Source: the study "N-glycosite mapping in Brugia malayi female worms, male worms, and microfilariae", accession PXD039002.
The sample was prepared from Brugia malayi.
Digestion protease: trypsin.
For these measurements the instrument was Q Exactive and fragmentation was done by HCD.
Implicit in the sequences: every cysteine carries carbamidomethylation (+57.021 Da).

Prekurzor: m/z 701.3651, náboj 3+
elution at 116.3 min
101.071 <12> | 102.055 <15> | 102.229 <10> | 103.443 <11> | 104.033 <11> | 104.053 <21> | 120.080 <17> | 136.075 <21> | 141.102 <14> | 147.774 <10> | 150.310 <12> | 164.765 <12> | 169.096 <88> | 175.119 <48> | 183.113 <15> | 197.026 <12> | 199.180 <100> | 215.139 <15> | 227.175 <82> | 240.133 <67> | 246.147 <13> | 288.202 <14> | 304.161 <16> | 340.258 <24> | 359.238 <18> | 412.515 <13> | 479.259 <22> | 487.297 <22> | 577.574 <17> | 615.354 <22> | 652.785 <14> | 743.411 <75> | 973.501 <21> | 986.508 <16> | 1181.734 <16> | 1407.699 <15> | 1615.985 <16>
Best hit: IIILDEVDSMTEGAQQALR
How sure: very high
Formula: C89H152N24O32S
Theoretical neutral mass: 2101.0725 Da
Precursor error: +0.5 ppm
Explained intensity: 50%
Cleavages seen: 9 of 18
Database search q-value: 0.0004
Neutral mass: 2101.073 Da
Explained peaks:
101.071 <12> "Q immonium" | 102.055 <15> "E immonium" | 102.229 <10> "?" | 103.443 <11> "?" | 104.033 <11> "?" | 104.053 <21> "M immonium" | 120.080 <17> "?" | 136.075 <21> "?" | 141.102 <14> "?" | 147.774 <10> "?" | 150.310 <12> "?" | 164.765 <12> "?" | 169.096 <88> "?" | 175.119 <48> "y1" | 183.113 <15> "?" | 197.026 <12> "?" | 199.180 <100> "a2" | 215.139 <15> "?" | 227.175 <82> "b2" | 240.133 <67> "?" | 246.147 <13> "?" | 288.202 <14> "y2" | 304.161 <16> "?" | 340.258 <24> "b3" | 359.238 <18> "y3" | 412.515 <13> "?" | 479.259 <22> "?" | 487.297 <22> "y4" | 577.574 <17> "?" | 615.354 <22> "y5" | 652.785 <14> "?" | 743.411 <75> "y7" | 973.501 <21> "y9" | 986.508 <16> "?" | 1181.734 <16> "?" | 1407.699 <15> "?" | 1615.985 <16> "?"